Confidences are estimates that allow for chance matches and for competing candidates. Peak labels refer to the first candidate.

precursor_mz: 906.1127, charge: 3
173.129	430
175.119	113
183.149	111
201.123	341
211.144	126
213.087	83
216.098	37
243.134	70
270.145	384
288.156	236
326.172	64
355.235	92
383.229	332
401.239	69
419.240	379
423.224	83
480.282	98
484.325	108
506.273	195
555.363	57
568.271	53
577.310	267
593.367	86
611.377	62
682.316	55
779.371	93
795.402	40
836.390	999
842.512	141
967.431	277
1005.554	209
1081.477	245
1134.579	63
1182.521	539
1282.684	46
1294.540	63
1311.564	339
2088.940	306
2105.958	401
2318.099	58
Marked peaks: 173.129 [a2] | 175.119 [y1] | 183.149 [internal LP-CO] | 201.123 [b2] | 211.144 [internal LP] | 213.087 [internal PD] | 216.098 [internal TN] | 243.134 [internal LE] | 270.145 [b3-H2O] | 288.156 [b3] | 326.172 [internal LPD] | 383.229 [b4-H2O] | 401.239 [b4] | 419.240 [y3] | 423.224 [internal PLPD] | 480.282 [b5-H2O] | 506.273 [y4] | 568.271 [internal PDLGAN] | 577.310 [y5] | 593.367 [b6-H2O] | 611.377 [b6] | 779.371 [y7] | 836.390 [y8] | 967.431 [y9] | 1081.477 [y10] | 1182.521 [y11] | 1294.540 [y12-NH3] | 1311.564 [y12] | 2088.940 [y20-NH3] | 2105.958 [y20]
Likeliest peptide: TVSLPLPDLGANNLETNMGSDASPFR
Posterior probability: 99%
PTMs: none; Calculated mass: 2715.3174 Da; Source protein: tRNA (adenine(58)-N(1))-methyltransferase catalytic subunit TRMT61A (Trmt61a, Q80XC2); Organism: Mus musculus; Observed mass: 2715.316 Da; Stretches of unproven order: T1-V2, P5-L6, P7-L14, S20-D21, P24-F25

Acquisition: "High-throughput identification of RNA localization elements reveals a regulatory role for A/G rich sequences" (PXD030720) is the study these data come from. The material is from Mus musculus. Experimental condition: material: RNA pull-down eluate from differentiated neuronal cell lysate; extract: desthiobiotinylated RNA affinity purification. Digestion of the proteins employed trypsin. The instrument in this experiment was Q Exactive HF. Charge deconvolution was applied to those fragments whose charge was readable.